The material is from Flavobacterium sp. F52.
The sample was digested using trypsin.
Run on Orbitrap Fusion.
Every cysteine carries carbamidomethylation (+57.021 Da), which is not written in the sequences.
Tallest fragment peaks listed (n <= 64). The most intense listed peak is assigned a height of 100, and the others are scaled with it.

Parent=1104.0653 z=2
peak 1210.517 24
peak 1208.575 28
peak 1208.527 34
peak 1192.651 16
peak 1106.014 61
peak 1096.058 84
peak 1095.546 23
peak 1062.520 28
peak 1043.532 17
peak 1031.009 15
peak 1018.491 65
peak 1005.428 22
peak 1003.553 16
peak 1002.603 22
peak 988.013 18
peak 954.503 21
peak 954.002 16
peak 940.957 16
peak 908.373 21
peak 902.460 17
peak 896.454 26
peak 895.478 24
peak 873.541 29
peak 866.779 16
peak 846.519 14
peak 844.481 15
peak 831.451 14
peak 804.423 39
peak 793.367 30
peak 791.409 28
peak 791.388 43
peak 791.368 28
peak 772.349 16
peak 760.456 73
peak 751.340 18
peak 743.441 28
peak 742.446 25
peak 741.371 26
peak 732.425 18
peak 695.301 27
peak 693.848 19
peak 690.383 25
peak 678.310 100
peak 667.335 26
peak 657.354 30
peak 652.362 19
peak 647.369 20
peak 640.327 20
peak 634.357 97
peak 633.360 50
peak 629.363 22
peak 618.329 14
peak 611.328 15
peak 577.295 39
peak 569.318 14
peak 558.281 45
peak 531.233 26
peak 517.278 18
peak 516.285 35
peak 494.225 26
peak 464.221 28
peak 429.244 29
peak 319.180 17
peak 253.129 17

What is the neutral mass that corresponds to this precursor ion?
2206.116 Da, obtained as 2 × (m/z − 1.00728).

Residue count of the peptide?
Number of residues: 19.

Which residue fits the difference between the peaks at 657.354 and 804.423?
For a gap of 147.069, the match is phenylalanine (F), with residue mass 147.068.

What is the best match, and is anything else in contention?
NSVKEVFDLIEQDIIEGMK (almost certain)

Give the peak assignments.
464.221 is y4, 577.295 is y5, 690.383 is y6, 1062.520 is y9, 954.002 is y16(2+), 429.244 is b4, 558.281 is b5, 657.354 is b6, 804.423 is b7, 1031.009 is b18(2+), 693.848 is y12-NH3(2+), 640.327 is b6-NH3, 629.363 is a6, 1095.546 is parent-NH3(2+), 954.503 is y16(2+)+i
Likely co-fragmented peptide: SFISVLILQGMINDPSTDMK, charge 2, m/z 1105.06; its peaks: 494.225 is y4, 678.310 is y6, 760.456 is b7, 873.541 is b8, 1208.527 is y11